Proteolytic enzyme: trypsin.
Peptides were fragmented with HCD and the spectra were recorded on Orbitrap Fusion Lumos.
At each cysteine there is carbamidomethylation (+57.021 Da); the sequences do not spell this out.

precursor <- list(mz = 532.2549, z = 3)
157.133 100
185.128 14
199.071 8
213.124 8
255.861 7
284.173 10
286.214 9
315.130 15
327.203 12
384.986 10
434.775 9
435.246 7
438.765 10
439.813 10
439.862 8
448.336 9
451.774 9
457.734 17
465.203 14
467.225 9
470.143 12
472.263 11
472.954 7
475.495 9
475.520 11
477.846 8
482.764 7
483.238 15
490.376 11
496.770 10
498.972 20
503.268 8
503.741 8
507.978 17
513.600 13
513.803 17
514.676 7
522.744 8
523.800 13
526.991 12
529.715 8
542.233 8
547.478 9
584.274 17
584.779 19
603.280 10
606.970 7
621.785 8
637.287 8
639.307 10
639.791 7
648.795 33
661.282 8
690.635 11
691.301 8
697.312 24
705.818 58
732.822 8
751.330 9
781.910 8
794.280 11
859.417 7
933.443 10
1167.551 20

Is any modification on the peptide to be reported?
Yes. The peptide carries the following: a diglycine remnant of ubiquitin on K7.

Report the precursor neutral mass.
1593.743 Da, found by subtracting 1.00728 from the m/z and multiplying the difference by 3.

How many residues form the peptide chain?
The peptide is 12 residues long.

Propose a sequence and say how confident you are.
AINEAYK(+114.04)EDYHK
Confidence in the match: 99%

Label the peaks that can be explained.
  284.173 y2
  691.301 y5
  933.443 y6
  467.225 y6++
  1167.551 y8
  584.274 y8++
  648.795 y9++
  705.818 y10++
  185.128 b2
  639.791 y9-H2O++
  157.133 a2
  315.130 internal NEA
  584.779 y8++ isotope

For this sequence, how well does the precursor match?
m/z calculated: 532.2547. Resulting error: +0.3 ppm.

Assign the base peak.
The ion a2 gives the peak at m/z 157.133; it corresponds to the first 2 residues (AI), charge 1+, minus CO.

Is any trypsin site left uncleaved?
No site was missed.